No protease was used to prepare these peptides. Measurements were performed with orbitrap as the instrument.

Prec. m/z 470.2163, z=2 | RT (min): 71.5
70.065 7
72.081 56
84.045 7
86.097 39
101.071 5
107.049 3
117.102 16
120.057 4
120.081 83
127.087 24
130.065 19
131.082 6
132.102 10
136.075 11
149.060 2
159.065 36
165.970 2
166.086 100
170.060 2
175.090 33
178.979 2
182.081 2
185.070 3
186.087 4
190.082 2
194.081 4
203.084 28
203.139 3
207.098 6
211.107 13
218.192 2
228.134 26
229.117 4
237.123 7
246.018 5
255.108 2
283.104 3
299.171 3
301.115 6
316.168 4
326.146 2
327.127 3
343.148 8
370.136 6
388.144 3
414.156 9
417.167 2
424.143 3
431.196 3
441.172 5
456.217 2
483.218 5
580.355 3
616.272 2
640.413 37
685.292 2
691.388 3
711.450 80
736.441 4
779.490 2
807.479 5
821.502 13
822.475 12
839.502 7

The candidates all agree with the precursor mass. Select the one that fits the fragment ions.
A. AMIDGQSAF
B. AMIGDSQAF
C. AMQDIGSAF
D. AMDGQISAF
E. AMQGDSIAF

Answer: A

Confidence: very strong, 99%
Peak labels: 166.086 -> y1, 120.081 -> Imm-F, 86.097 -> Imm-L/I, 175.090 -> a2, 203.084 -> b2, 237.123 -> y2, 84.045 -> Imm-Q-NH3, 301.115 -> internal DGQ, 101.071 -> Imm-Q, 316.168 -> b3, 388.144 -> internal DGQS, 431.196 -> b4, 685.292 -> b7-H2O, 616.272 -> b6